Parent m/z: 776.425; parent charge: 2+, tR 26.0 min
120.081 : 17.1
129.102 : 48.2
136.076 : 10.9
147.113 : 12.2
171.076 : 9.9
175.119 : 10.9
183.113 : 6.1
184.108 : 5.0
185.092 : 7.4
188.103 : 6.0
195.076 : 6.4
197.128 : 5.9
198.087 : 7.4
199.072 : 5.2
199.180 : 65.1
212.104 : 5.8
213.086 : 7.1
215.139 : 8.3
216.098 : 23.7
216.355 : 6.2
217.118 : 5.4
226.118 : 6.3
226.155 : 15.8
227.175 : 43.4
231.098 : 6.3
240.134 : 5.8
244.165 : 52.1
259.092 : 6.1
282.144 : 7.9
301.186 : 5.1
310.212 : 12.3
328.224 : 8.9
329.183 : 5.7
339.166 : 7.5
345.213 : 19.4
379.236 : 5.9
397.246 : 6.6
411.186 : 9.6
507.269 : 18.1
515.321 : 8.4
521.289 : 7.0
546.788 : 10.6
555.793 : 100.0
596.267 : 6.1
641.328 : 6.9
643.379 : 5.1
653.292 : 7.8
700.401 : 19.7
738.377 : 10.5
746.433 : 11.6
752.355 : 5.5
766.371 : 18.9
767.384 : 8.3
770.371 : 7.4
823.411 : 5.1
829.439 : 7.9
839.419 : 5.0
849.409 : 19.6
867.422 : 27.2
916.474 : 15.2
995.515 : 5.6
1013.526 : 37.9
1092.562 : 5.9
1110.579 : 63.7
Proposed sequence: LITNPPSEGGAGITPK
Confidence: near certain, 99%
Formula: C68H114N18O23
Bonds covered: 12 of 15
Protein match: DUF590-domain-containing protein (AA0117_g668, A0A177DXR5)
Residues: 154-169
Measured neutral mass: 1550.835 Da
Marked peaks:
147.113  y1
244.165  y2
345.213  y3
515.321  y5
643.379  y7
700.401  y8
829.439  y9
916.474  y10
1013.526  y11
507.269  y11^2+
1110.579  y12
555.793  y12^2+
227.175  b2
328.224  b3
129.102  y1-18
226.155  y2-18
995.515  y11-18
1092.562  y12-18
546.788  y12-18^2+
310.212  b3-18
199.180  a2
184.108  internal-NP-28
185.092  internal-PS
188.103  internal-TN-28
197.128  internal-IT-18
198.087  internal-TN-18
212.104  internal-NP
215.139  internal-IT
216.098  internal-TN
282.144  internal-PPS
329.183  internal-ITN
411.186  internal-PPSE

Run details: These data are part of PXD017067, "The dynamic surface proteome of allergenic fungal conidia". The study profiles surface-exposed and secreted proteins of allergenic fungal conidia by trypsin shaving, comparing the Aspergillus fumigatus surface proteome across growth temperatures and germination stages, and extends the comparison to Alternaria alternata, Penicillium rubens and Cladosporium herbarum. Conditions of this sample: organism: Alternaria alternata; material: resting conidia. Protease: trypsin. MS/MS acquired on Q Exactive.